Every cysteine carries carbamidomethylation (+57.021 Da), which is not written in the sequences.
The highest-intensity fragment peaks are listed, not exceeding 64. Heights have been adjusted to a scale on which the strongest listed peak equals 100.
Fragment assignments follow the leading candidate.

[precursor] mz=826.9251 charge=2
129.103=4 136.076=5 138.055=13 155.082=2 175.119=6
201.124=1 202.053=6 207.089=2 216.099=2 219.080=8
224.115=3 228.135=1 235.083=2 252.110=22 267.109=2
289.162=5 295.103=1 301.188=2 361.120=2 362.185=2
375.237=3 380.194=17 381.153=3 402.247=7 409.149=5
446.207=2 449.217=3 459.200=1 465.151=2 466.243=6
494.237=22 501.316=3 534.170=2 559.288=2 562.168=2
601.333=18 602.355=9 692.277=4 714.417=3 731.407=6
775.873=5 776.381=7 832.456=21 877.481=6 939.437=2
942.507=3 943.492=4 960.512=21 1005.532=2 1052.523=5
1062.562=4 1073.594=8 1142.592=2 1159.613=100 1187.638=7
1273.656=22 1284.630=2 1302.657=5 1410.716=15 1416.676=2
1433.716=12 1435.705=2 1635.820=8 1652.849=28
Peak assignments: 175.119 y1; 375.237 y3; 601.333 y5; 714.417 y6; 877.481 y7; 1005.532 y8; 1062.562 y9; 1159.613 y10; 1273.656 y11; 1410.716 y12; 380.194 b3; 494.237 b4; 939.437 b8; 1052.523 b9; 1142.592 y10-NH3; 362.185 b3-H2O; 466.243 a4; 1652.849 parent; 155.082 int(PG); 201.124 int(SL); 224.115 int(HN-CO); 252.110 int(HN); 267.109 int(EH); 381.153 int(EHN); 446.207 int(PGQY); 559.288 int(PGQYI); 136.076 Imm-Y
Top candidate: LEHNPGQYIPESLR (confidence 99%)
Modifications: none
Molecular formula: C73H113N21O23
Theoretical neutral mass: 1651.8318 Da
Precursor mass error: +2.3 ppm
Cleavages seen: 10 of 13
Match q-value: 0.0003
Observed mass: 1651.836 Da

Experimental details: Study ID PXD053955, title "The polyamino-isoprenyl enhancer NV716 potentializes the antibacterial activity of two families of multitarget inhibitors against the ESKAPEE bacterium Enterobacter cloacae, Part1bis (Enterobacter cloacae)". The analysed material came from Enterobacter cloacae. Experimental condition: strain: ATCC 23355; material: cell lysate; extract: streptavidin enrichment of click-labelled proteins. Proteins were digested with trypsin. MS instrument: Q Exactive Plus. Processing: isotope clusters collapsed and converted to charge 1; other peaks left as measured.